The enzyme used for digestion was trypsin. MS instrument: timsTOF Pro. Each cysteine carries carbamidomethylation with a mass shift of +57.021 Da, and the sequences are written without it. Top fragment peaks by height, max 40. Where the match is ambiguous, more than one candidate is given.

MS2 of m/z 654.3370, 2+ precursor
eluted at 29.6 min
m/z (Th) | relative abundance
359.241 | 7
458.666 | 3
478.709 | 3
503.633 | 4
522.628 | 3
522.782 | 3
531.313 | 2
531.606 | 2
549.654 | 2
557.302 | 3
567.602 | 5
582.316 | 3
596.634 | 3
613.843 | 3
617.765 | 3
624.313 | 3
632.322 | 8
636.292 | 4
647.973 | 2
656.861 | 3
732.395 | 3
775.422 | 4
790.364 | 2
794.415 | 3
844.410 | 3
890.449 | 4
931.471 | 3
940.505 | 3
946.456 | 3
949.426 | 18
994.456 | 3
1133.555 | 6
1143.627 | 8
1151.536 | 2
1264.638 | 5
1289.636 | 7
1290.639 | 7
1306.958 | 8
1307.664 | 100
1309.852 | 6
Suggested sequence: FNRDTVTDIAR
Posterior probability: 90%
Chemical formula: C55H90N18O19 | Mass error: -2.7 ppm | Cleavages seen: 4 of 10 | Residues whose order the peaks leave open: F1-R3, T5-D8, I9-A10
Peak annotations: 1307.664: parent | 949.426: b8 | 359.241: y3 | 1133.555: b10 | 775.422: y7 | 890.449: y8 | 557.302: y5-H2O